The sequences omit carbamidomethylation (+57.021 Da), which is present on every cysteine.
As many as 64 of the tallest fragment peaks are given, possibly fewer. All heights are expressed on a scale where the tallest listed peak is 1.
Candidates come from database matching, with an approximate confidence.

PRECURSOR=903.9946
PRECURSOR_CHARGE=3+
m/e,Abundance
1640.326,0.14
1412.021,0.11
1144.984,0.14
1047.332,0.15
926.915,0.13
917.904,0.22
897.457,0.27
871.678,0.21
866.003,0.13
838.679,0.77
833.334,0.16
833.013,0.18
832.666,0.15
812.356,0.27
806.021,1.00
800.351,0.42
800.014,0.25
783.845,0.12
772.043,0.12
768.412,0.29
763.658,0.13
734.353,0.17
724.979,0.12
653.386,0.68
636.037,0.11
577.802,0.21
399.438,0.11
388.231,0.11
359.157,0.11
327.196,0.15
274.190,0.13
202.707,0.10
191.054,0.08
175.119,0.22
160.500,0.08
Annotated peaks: no ion series assigned
Leading candidate: no reliable match

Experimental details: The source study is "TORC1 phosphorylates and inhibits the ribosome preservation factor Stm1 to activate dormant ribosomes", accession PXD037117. Organisms in this study: Saccharomyces cerevisiae and Homo sapiens. The instrument used was Orbitrap Fusion Lumos.